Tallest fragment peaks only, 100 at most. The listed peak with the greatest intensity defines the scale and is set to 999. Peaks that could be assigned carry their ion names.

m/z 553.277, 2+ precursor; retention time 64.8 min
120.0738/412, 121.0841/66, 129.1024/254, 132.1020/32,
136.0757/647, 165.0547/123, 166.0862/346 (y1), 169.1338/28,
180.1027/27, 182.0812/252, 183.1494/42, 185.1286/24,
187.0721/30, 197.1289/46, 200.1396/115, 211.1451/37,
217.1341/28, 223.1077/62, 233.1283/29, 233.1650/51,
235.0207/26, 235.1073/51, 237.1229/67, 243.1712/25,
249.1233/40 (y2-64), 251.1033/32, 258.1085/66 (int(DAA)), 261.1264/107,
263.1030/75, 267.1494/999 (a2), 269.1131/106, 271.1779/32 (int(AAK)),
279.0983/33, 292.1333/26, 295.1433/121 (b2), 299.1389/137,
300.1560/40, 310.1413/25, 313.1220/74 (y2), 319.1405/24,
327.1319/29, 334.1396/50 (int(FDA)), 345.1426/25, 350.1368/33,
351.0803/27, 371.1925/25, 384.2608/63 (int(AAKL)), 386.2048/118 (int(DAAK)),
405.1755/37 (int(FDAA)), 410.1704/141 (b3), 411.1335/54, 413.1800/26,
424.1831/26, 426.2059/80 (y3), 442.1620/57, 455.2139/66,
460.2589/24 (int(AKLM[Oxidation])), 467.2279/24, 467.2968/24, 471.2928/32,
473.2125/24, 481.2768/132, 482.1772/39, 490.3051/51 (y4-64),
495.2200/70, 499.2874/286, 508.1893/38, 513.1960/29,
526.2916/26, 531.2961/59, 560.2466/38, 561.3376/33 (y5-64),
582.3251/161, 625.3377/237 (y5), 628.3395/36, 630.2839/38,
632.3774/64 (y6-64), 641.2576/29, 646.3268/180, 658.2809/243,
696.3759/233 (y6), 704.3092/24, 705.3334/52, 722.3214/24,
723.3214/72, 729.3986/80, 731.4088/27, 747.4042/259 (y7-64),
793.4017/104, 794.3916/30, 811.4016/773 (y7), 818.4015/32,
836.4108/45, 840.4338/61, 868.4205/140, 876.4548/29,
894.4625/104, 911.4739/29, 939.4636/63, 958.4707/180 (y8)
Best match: FFDAAKLM[Oxidation]F - secure
Modifications: oxidation on M8
Calculated monoisotopic mass: 1104.5314 Da
Explained intensity: 41%
Bonds covered: 7 of 8
Organism: Homo sapiens

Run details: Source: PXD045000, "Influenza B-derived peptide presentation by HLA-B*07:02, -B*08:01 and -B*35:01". Sampled organism(s): Homo sapiens. Data were acquired on peptides that had not been treated with a protease. Spectra were acquired on Q Exactive.